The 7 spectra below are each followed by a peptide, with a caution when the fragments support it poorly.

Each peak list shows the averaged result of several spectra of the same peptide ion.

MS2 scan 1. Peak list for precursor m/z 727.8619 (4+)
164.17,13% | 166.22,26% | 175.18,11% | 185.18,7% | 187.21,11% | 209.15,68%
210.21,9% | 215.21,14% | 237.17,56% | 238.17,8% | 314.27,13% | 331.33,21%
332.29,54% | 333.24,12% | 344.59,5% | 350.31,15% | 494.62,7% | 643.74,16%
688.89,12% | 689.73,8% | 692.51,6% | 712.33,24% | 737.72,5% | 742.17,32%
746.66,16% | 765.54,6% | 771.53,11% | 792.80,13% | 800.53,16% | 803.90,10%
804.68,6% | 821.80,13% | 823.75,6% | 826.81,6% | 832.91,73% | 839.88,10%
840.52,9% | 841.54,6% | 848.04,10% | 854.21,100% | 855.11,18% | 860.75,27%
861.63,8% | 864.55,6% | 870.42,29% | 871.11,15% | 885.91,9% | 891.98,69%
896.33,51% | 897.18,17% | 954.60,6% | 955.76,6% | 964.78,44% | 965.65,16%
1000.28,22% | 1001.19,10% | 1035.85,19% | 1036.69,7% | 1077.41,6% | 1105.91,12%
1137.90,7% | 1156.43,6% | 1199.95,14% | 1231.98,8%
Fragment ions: y1 175.18, y2 331.33, y2++ 166.22, y8++ 494.62, y11++ 688.89, y12++ 746.66, y13++ 803.90, y14++ 860.75, y15++ 896.33, y16++ 964.78, y17++ 1000.28, y18++ 1035.85, y20++ 1137.90, y21+++ 792.80, y23+++ 854.21, b2 237.17, b3 350.31, b7 692.51, b16++ 823.75, y2-NH3 314.27, y6-NH3 800.53, b3-H2O 332.29, a2 209.15, y22+++ or b23+++ 821.80, y22++ or b23++ 1231.98
Proposed sequence: HVLPSTGM(ox)AAHALDDLFEAVELEDRR
Confidence: 99%
Molecular formula: C125H198N36O42S; Calculated mass: 2907.4185 Da; Order not shown by the fragments: H1-V2, P4-S5, F17-E18, A19-D24

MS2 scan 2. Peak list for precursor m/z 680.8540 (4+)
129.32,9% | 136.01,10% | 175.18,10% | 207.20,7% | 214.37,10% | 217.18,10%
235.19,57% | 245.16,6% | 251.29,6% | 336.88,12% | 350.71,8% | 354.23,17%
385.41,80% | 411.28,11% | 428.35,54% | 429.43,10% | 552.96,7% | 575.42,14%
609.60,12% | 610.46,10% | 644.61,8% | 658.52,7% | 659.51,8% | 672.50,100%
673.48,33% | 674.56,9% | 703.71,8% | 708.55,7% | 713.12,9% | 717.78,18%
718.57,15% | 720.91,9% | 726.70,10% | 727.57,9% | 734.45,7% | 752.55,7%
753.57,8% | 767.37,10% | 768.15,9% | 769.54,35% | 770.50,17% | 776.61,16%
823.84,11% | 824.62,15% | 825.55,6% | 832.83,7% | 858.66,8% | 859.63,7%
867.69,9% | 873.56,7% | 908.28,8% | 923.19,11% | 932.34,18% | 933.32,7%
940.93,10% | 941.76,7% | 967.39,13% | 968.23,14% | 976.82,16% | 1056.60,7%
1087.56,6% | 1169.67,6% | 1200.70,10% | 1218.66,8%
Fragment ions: y1 175.18, y4 428.35, y5 575.42, y6 672.50, y6++ 336.88, y7 769.54, y7++ 385.41, y10 1056.60, y11 1169.67, y13++ 703.71, b2 235.19, b11 1218.66, b12++ 658.52, b14++ 776.61, b17++ 940.93, b18++ 976.82, y4-NH3 411.28, b2-H2O 217.18, b3-H2O 354.23, b10-H2O 1087.56, b11-H2O 1200.70, b14-H2O++ 767.37, b16-H2O++ 867.69, a2 207.20, y4 M+1 429.43, y6 M+1 673.48, y7 M+1 770.50
Proposed sequence: HPHISGVN(deam)FDLPHVISEAPPFPGVR
Confidence: 99%
Molecular formula: C126H186N34O34; Calculated mass: 2719.3871 Da; Species: Zea mays; Order not shown by the fragments: H1-P2, H3-L11, H13-V14, S16-E17, P22-V24

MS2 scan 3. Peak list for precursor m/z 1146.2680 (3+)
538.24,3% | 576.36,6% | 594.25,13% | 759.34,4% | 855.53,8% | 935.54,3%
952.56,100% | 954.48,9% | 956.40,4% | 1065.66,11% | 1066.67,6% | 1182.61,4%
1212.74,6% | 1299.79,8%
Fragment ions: y8 855.53, y9 952.56, y10 1065.66, y11 1212.74, y12 1299.79, b12 1182.61, y9-NH3 935.54, y10 M+1 1066.67
Proposed sequence: IIATKPADGAMINYVEGDMFSFIPPAQTVVLK
Confidence: 60%

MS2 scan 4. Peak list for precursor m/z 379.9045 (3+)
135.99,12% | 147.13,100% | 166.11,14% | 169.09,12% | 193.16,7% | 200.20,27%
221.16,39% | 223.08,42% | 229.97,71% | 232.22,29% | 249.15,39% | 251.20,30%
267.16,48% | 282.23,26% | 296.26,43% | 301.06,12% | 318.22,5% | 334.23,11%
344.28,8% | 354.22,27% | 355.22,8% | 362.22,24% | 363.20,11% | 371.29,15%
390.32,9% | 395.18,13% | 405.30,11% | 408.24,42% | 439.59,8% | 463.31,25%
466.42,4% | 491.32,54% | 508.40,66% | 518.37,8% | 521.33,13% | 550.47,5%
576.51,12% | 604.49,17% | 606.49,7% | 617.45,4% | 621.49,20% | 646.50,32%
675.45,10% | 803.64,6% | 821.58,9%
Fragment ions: y1 147.13, b3 371.29, b4 508.40, b5 621.49, b7 821.58, y2-H2O 200.20, b3-NH3 354.22, b4-NH3 491.32, b7-H2O 803.64, b3-NH3 M+1 355.22
Proposed sequence: KLEHLLSVAK
Confidence: 95%
Molecular formula: C52H92N14O14; Calculated mass: 1136.6917 Da; Order not shown by the fragments: K1-E3, L6-S7, V8-A9

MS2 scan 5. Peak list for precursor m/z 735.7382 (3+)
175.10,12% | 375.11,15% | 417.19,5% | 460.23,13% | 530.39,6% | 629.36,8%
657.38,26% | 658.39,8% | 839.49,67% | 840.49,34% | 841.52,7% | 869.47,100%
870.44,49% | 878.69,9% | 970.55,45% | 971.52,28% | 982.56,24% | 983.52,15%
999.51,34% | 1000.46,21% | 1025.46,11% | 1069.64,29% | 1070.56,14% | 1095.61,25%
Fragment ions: y1 175.10, y5 629.36, y7 839.49, y8 970.55, y9 1069.64, y15++ 878.69, y17++ 982.56, b10 999.51, y15-H2O++ 869.47, y7 M+1 840.49, y8 M+1 971.52, b10 M+1 1000.46, y9 M+1 1070.56
Proposed sequence: IAGAHFFSPAHVMPLLEIVR
Confidence: 90%
Molecular formula: C104H161N27O24S; Calculated mass: 2204.1929 Da; Order not shown by the fragments: I1-G3, A4-H5, F6-A10, P14-L15, L16-V19

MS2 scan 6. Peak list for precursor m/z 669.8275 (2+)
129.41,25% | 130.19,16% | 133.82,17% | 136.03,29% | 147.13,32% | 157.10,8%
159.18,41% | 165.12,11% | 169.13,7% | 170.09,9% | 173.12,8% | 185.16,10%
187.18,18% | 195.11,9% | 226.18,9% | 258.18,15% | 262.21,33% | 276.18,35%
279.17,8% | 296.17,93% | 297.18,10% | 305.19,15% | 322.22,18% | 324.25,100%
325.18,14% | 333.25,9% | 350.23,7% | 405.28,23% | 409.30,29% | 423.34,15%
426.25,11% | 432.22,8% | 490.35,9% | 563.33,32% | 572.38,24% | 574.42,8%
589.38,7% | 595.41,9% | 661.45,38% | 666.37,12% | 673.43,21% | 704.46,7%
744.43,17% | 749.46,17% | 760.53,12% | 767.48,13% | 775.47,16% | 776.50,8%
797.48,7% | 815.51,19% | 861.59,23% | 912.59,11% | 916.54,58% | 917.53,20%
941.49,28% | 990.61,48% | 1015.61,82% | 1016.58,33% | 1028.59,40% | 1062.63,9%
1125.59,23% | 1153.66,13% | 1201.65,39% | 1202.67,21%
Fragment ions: y1 147.13, y2 262.21, y3 409.30, y4 572.38, y5 673.43, y6 744.43, y7 815.51, y8 916.54, y9 1015.61, y10 1201.65, b2 324.25, b3 423.34, b5 595.41, b6 666.37, b7 767.48, y7-H2O 797.48, b3-H2O 405.28, b7-H2O 749.46, b8-H2O 912.59, a2 296.17, imm. Y 136.03, imm. W 159.18, y8 M+1 917.53, y9 M+1 1016.58, y10 M+1 1202.67
Proposed sequence: HWVTAATYFDK
Confidence: 99%
Molecular formula: C64H87N15O17; Calculated mass: 1337.6404 Da; Order not shown by the fragments: none

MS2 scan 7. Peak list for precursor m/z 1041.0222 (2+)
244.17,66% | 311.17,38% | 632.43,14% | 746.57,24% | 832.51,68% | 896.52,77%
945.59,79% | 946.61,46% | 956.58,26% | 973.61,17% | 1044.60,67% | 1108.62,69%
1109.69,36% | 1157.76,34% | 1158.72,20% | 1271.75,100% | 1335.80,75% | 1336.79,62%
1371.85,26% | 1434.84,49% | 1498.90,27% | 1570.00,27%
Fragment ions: y7 896.52, y9 1108.62, y11 1335.80, y12 1434.84, b7 746.57, b9 973.61, b9-NH3 956.58, a8 832.51, y9 M+1 1109.69, y11 M+1 1336.79
Proposed sequence: GFDQAQVNLVINYDM(ox)PIK
Confidence: 60%

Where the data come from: The sample was prepared from Zea mays. MS/MS fragmentation: HCD. Fragments were measured at unit resolution, so match them within 0.5 m/z.